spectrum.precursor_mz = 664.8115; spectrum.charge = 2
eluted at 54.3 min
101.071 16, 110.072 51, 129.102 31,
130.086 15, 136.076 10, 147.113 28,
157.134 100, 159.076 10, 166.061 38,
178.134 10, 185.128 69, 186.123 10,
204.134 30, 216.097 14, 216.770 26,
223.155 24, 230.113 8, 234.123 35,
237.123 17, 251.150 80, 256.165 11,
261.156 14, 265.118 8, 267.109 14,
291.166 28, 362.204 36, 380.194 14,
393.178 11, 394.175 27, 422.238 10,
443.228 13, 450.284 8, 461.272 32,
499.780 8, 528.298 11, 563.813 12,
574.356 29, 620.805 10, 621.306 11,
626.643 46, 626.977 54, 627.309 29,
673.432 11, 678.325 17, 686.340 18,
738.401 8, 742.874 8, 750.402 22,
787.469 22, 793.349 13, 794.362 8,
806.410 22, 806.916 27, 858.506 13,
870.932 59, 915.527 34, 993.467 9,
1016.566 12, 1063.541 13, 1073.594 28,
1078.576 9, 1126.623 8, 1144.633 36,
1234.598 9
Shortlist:
1. TGGTQTDLFTCGK, 90%
Mods: none; Chemical formula: C55H89N15O21S; Calculated mass: 1327.6078 Da; Error: +0.5 ppm; Explained intensity: 11%; Source protein: Transcription elongation factor A protein 1 (Tcea1, P10711); Taxon: Mus musculus; Order not shown by the fragments: T1-G2, T4-C11
Fragment matches: 147.113 (y1), 204.134 (y2), 159.076 (b2), 216.097 (b3), 129.102 (y1-H2O), 130.086 (y1-NH3), 186.123 (y2-H2O), 101.071 (imm. Q)
Probably mixed in: AIAGTGANVIVTGGK (2+), giving 185.128 (b2), 256.165 (b3), 261.156 (y3), 362.204 (y4), 461.272 (y5), 574.356 (y6), 787.469 (y8), 858.506 (y9), 915.527 (y10), 1073.594 (y12), 1144.633 (y13)

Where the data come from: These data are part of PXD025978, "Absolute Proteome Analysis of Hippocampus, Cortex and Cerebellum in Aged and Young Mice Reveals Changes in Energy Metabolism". Sample origin: Mus musculus. Conditions of this sample: strain: C57BL/10J; extract: SDS lysate, MED FASP LysC and trypsin digest. Proteins were digested with trypsin. MS instrument: Q Exactive HF | fragmentation: HCD.